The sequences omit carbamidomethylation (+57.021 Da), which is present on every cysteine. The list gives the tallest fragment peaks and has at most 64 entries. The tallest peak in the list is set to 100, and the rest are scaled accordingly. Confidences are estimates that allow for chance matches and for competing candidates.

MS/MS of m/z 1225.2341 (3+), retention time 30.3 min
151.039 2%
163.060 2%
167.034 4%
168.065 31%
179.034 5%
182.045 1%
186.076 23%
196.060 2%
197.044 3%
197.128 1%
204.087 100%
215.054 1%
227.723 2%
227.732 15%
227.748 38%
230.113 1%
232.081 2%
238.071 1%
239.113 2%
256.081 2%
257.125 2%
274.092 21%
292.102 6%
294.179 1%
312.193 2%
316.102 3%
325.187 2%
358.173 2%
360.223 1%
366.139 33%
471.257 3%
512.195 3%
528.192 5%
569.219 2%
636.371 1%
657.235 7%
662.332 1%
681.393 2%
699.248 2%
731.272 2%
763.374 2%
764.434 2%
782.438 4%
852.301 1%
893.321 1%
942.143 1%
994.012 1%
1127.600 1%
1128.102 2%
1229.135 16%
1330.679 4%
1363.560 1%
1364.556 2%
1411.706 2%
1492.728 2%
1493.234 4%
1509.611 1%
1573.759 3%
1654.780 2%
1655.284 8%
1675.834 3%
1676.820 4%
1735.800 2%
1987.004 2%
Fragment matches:
662.332  y5
763.374  y6 +T
471.257  b4
681.393  b6 +PL
782.438  b7 +T
197.128  b2-H2O
325.187  b3-H2O
764.434  b7-H2O
168.065  oxonium HexNAc-2H2O
186.076  oxonium HexNAc-H2O
204.087  oxonium HexNAc
366.139  oxonium HexHexNAc
528.192  oxonium Hex2HexNAc
1127.600  Y0++
1229.135  Y1++
1330.679  Y2++
1411.706  Y3++
1492.728  Y4++
1573.759  Y5++
230.113  internal-TQ
257.125  internal-QQ
294.179  internal-PLT-H2O
312.193  internal-PLT
358.173  internal-TQQ
1128.102  Y0++ M+1
1493.234  Y4++ M+1
Assignment: ITQQPLTPASQVNLTCQVQK with an N-glycan of about 1420 Da, composition not settled (highly likely)
Precursor neutral mass: 3672.680 Da

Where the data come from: Enzyme used for proteolysis: trypsin. Fragmented using HCD.